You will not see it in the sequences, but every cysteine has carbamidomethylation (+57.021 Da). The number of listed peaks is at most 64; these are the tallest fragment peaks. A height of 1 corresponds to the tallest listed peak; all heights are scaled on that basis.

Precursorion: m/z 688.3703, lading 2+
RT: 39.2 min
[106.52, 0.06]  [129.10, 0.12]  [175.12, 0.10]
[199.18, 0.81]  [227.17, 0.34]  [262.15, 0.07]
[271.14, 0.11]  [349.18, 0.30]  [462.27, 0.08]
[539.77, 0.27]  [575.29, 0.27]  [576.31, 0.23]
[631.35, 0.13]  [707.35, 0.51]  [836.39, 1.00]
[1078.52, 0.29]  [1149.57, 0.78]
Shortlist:
1. LIAK[+114.0429]EMNISSR [99%]
Modified residues: a diglycine remnant of ubiquitin on K4 | Formula: C57H102N18O19S | Precursor error: -2.1 ppm | Explained intensity: 92% | Organism: Mus musculus | Precursor neutral mass: 1374.726 Da | Order not shown by the fragments: none
Labelled peaks: y1+ (175.12), a2+ (199.18), b2+ (227.17), y2+ (262.15), y3+ (349.18), y4+ (462.27), y8++ (539.77), y9++ (575.29), y5+ (576.31), y6+ (707.35), y7+ (836.39), y8+ (1078.52), y9+ (1149.57)

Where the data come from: organism=Mus musculus. Experimental condition: material: macrophages; treatment: lipopolysaccharide; extract: K-ε-GG ubiquitin remnant peptide enrichment. Digested with trypsin. Setup: Q Exactive, HCD.